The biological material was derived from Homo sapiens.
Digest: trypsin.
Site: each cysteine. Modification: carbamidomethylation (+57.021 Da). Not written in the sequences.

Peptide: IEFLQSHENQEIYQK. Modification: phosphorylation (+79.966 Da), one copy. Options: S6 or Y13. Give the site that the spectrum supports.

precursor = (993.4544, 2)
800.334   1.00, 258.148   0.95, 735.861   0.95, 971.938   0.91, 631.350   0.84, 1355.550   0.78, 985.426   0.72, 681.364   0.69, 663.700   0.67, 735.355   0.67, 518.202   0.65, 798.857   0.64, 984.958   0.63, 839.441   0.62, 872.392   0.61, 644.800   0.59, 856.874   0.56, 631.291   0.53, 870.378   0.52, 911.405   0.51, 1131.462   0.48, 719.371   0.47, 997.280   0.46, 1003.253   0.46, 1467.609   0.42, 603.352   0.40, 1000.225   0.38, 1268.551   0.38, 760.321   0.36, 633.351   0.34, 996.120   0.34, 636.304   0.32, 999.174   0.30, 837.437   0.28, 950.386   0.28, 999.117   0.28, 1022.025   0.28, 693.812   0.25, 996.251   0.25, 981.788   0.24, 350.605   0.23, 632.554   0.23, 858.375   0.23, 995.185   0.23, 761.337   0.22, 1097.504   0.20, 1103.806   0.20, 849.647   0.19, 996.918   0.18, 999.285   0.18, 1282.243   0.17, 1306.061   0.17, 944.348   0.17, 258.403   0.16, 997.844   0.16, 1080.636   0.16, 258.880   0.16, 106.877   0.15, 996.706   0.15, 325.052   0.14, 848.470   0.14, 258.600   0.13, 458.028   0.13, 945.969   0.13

The site turns out to be Y13: IEFLQSHENQEIY(+79.97)QK. The ions y3 at 518.202, y4 at 631.291 and y8 at 1131.462 fit Y13 and not S6.

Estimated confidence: 99%
Fragment ions: 258.148 y2-NH3, 518.202 y3, 603.352 a5, 631.291 y4, 631.350 b5, 760.321 y5, 798.857 y12++, 837.437 b7-H2O, 870.378 y6-H2O, 872.392 y13++, 911.405 b14-H2O++, 984.958 p-NH3++, 1131.462 y8, 1268.551 y9, 1355.550 y10